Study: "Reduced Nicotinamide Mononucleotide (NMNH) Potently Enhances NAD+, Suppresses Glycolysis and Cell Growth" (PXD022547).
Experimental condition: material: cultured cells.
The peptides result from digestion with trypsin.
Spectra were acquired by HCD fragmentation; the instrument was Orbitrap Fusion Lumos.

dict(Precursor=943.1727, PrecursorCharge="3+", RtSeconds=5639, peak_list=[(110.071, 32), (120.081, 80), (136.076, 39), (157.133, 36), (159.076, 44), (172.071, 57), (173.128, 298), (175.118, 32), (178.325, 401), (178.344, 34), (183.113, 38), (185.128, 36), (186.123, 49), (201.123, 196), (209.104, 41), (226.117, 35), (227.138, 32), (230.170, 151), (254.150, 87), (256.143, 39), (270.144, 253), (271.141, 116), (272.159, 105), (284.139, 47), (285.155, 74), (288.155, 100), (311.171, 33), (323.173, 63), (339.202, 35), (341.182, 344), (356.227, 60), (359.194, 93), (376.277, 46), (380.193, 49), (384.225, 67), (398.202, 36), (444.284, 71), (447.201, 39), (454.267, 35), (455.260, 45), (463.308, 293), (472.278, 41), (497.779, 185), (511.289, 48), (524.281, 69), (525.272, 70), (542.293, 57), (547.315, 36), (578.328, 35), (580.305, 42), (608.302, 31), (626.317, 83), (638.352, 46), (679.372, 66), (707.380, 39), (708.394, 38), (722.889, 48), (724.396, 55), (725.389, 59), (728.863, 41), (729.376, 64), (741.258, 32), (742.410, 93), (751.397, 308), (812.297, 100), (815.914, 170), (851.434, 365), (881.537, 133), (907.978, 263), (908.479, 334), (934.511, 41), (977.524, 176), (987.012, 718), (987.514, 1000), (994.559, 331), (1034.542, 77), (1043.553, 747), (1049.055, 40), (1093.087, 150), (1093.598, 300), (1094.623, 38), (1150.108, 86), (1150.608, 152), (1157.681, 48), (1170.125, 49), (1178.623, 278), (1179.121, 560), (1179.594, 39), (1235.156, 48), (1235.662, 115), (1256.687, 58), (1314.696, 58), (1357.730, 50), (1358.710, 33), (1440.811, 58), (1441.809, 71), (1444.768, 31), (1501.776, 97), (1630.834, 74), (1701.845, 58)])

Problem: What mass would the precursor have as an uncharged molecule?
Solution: 2826.496 Da, the result of (m/z minus 1.00728) times 3.

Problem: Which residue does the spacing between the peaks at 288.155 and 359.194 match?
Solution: The difference is 71.039, which corresponds to alanine (A), residue mass 71.037.

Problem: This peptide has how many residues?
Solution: 25 amino acid residues.

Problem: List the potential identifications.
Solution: SLSALGNVISALAEGSTYVPYRDSK(tmt)
Posterior probability: 99%

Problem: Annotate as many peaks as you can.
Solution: 376.28 is y1, 463.31 is y2, 578.33 is y3, 994.56 is y6, 497.78 is y6++, 547.32 is y7++, 1256.69 is y8, 1357.73 is y9, 679.37 is y9++, 1444.77 is y10, 722.89 is y10++, 1501.78 is y11, 751.40 is y11++, 1630.83 is y12, 815.91 is y12++, 1701.85 is y13, 851.43 is y13++, 907.98 is y14++, 987.01 is y16++, 1043.55 is y17++, 1093.09 is y18++, 1150.11 is y19++, 1178.62 is y20++, 1235.16 is y21++, 201.12 is b2, 288.16 is b3, 359.19 is b4, 472.28 is b5, 742.41 is b8, 977.52 is y6-NH3, 1034.54 is y17-H2O++, 1170.13 is y20-NH3++, 183.11 is b2-H2O, 270.14 is b3-H2O, 341.18 is b4-H2O, 454.27 is b5-H2O, 511.29 is b6-H2O, 626.32 is b7-NH3, 724.40 is b8-H2O, 725.39 is b8-NH3, 173.13 is a2, 444.28 is a5, 157.13 is int. AL-CO, 159.08 is int. SA, 172.07 is int. GN, 185.13 is int. AL, 254.15 is int. LSA-H2O, 271.14 is int. GNV, 272.16 is int. LSA, 285.16 is int. LGN, 384.23 is int. LGNV, 136.08 is imm Y, 230.17 is cleaved tag, 908.48 is y14++ iso1, 987.51 is y16++ iso1, 1150.61 is y19++ iso1, 1179.12 is y20++ iso1, 1235.66 is y21++ iso1

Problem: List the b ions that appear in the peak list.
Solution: b2, b3, b4, b5 and b8.

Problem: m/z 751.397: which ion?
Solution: The signal at m/z 751.397 is annotated y11++: the last 11 residues (GSTYVPYRDSK), charge 2+.